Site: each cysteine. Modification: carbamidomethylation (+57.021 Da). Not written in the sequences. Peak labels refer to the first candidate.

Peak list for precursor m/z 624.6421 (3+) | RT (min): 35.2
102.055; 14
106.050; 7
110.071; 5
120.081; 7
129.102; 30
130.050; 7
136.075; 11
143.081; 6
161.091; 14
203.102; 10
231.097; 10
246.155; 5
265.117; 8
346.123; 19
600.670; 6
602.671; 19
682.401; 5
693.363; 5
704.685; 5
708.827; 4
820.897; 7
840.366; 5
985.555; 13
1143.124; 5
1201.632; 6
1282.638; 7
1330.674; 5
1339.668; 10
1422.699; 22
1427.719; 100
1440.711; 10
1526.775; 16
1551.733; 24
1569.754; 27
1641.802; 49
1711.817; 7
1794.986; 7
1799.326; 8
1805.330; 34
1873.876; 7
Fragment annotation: 1569.75 is b_14; 1551.73 is b_14-H2O; 1422.70 is b_13-H2O; 161.09 is y_2; 102.06 is Imm-E; 1339.67 is b_12; 1440.71 is b_13; 1282.64 is b_11; 820.90 is b_15(2+); 1711.82 is b_16; 120.08 is Imm-F; 143.08 is y_2-H2O; 110.07 is Imm-H; 682.40 is b_6
Proposed sequence: VHKAFVEVNEEGTEAAAA
Est. probability: 90%
Molecular formula: C81H126N22O29
Monoisotopic mass: 1870.9061 Da
Precursor mass error: -0.9 ppm
Intensity explained: 29%
Cleavages seen: 7 of 17

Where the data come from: Organism(s): Mus musculus. The study asks whether raised plasma GLP-1 and PYY after bariatric surgery come from changes in gut hormone production. Peptides were profiled in stomach, intestinal regions and pancreas of mice after vertical sleeve gastrectomy or sham surgery. Sample details: extract: 80% acetonitrile supernatant, HLB solid phase extraction, reduced and alkylated peptides. Was there a digestion step? No, the peptides were measured without protease treatment. Acquisition was done on Q Exactive.